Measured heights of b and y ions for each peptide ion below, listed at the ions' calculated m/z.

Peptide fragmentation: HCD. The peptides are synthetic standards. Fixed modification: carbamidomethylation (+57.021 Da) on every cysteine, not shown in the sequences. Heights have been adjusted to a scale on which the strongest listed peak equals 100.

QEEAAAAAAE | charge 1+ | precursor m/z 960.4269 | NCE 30
258.108[2] b2
290.135[33] y3
361.172[11] y4
387.151[3] b3
458.188[31] b4
529.225[42] b5
600.262[77] b6
671.299[100] b7

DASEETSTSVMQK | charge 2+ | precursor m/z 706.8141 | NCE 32
147.113[36] y1
187.071[79] b2
274.103[36] b3
275.171[32] y2
406.212[64] y3
592.312[30] y5
693.360[49] y6
780.392[68] y7
881.440[100] y8
1010.482[94] y9
1139.525[40] y10
1226.557[23] y11

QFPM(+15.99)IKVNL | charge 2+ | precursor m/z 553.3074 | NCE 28
132.102[6] y1
246.145[6] y2
276.134[19] b2
345.213[2] y3
373.187[1] b3
415.744[100] y7 2+
473.308[10] y4
487.760[8] b8 2+
489.278[4] y8 2+
586.392[7] y5
633.307[1] b5
733.428[5] y6
830.480[68] y7
860.470[2] b7

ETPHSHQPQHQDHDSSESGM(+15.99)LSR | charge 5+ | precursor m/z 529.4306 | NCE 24
175.119[4] y1
188.121[4] y3 2+
231.098[7] b2
261.639[20] y4 2+
262.151[45] y2
290.150[13] y5 2+
333.666[10] y6 2+
375.235[100] y3
409.183[3] b7 2+
441.703[1] y8 2+
522.270[20] y4
534.558[2] y14 3+
552.241[2] b5
577.245[4] y15 3+
579.292[16] y5
587.916[3] b15 3+
609.596[5] y16 3+
611.262[11] y11 2+
616.926[5] b16 3+
659.941[22] b17 3+
666.324[13] y6
688.951[13] b18 3+
707.958[43] b19 3+
711.811[1] b12 2+
726.979[2] y19 3+
756.970[11] b20 3+
780.340[1] b13 2+
801.334[1] y14 2+
817.359[1] b7
837.854[1] b14 2+
881.370[1] b15 2+
882.399[1] y8
989.407[1] b17 2+

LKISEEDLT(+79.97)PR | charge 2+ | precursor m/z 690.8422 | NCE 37
175.119[12] y1
242.186[26] b2
272.172[100] y2
355.270[16] b3
566.270[3] y4
681.297[1] y5
810.339[2] y6
815.415[2] b7
939.382[2] y7
1026.414[10] y8
1139.498[8] y9

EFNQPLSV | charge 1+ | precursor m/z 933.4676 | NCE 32
205.118[17] y2
277.118[23] b2
318.202[9] y3
391.161[14] b3
415.255[100] y4
519.220[23] b4
616.273[9] b5
816.389[4] b7

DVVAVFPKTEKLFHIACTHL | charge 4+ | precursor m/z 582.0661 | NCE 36
132.102[14] y1
215.103[100] b2
269.161[24] y2
314.171[20] b3
370.208[7] y3
385.208[7] b4
426.213[21] y7 2+
499.747[6] y8 2+
530.239[7] y4
533.289[6] y13 3+
556.289[4] y9 2+
565.640[51] y14 3+
601.276[24] y5
614.663[42] y15 3+
620.337[4] y10 2+
647.685[16] y16 3+
671.364[49] y17 3+
684.858[3] y11 2+
704.387[60] y18 3+
714.360[17] y6
735.382[13] y12 2+
799.430[8] y13 2+
847.956[47] y14 2+
851.419[9] y7
921.490[12] y15 2+
971.024[4] y16 2+
998.488[4] y8
1006.543[1] y17 2+
1111.572[2] y9

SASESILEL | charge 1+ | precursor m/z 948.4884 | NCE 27
159.076[10] b2
246.108[16] b3
261.145[18] y2
374.229[26] y3
375.151[42] b4
462.183[70] b5
487.313[8] y4
574.345[6] y5
575.267[100] b6
688.351[50] b7
817.394[38] b8

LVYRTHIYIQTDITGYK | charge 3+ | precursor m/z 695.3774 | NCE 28
147.113[7] y1
213.160[3] b2
367.198[3] y3
385.719[13] b6 2+
442.261[22] b7 2+
468.245[5] y4
523.793[23] b8 2+
580.335[7] b9 2+
581.329[5] y5
644.364[5] b10 2+
694.888[1] b11 2+
696.356[100] y6
752.401[5] b12 2+
770.431[23] b6
797.404[11] y7
883.515[9] b7
925.463[19] y8
936.486[8] y15 2+
986.020[3] y16 2+
1038.547[12] y9
1046.578[4] b8
1159.662[1] b9
1201.610[9] y10

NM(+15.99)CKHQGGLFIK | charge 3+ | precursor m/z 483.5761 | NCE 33
147.113[100] y1
260.197[34] y2
262.086[29] b2
344.139[6] b5 2+
381.729[4] y7 2+
407.265[18] y3
408.168[11] b6 2+
422.116[4] b3
450.259[33] y8 2+
514.306[22] y9 2+
520.349[3] y4
521.732[37] b9 2+
577.371[11] y5
594.321[63] y10 2+
595.266[22] b10 2+
634.392[68] y6
651.808[3] b11 2+
667.839[27] y11 2+
762.451[23] y7
899.510[20] y8
1042.456[6] b9
1189.524[5] b10

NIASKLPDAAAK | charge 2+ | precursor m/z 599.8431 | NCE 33
147.113[19] y1
218.150[18] y2
228.134[82] b2
289.187[8] y3
299.171[30] b3
360.224[32] y4
386.203[9] b4
407.245[5] y8 2+
450.761[9] y9 2+
455.753[2] b9 2+
475.251[3] y5
486.280[41] y10 2+
491.272[3] b10 2+
514.298[5] b5
542.822[12] y11 2+
572.304[100] y6
627.382[17] b6
685.388[46] y7
813.483[21] y8
839.462[4] b8
900.515[53] y9
910.499[3] b9
971.552[91] y10
981.536[5] b10
1052.573[3] b11

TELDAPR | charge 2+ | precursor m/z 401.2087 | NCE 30
175.119[8] y1
231.098[49] b2
272.172[13] y2
343.209[67] y3
458.236[44] y4
571.320[100] y5
700.362[13] y6